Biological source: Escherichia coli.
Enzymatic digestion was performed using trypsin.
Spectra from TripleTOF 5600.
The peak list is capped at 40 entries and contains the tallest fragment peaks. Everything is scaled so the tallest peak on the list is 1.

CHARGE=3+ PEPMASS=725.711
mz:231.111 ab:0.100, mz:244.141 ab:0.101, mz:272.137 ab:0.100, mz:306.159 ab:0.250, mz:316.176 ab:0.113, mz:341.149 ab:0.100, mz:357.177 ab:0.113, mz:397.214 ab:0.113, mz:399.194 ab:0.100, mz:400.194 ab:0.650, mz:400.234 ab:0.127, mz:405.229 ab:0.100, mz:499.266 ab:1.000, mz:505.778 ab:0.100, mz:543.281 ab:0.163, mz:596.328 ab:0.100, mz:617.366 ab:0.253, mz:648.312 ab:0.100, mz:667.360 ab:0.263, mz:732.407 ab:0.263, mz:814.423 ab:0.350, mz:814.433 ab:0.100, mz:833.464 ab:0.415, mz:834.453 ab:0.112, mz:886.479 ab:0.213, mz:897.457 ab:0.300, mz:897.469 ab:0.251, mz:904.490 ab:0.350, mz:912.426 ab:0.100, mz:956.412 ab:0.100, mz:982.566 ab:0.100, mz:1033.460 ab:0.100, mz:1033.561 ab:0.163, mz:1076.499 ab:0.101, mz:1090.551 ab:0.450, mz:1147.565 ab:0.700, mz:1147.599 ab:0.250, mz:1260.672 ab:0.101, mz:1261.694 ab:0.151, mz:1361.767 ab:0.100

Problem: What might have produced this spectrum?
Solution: [+28.0313]-GWQVPAFTLGGEATDIVVMR
Estimated confidence: probable, 90%

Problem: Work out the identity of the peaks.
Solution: 499.266 = b4, 1147.565 = y11, 400.194 = b3, 1090.551 = y10, 833.464 = y7, 814.423 = b7, 904.490 = y8, 897.457 = b8-H2O, 667.360 = b6, 732.407 = y6, 306.159 = y2, 886.479 = y8-H2O, 357.177 = int(LGGE), 244.141 = a2, 1260.672 = y12, 272.137 = b2, 405.229 = y3, 596.328 = b5

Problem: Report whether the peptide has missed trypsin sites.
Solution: No, none.

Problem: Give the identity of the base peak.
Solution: The peak at m/z 499.266 is the ion b4, which here means the first 4 residues (GWQV), charge 1+.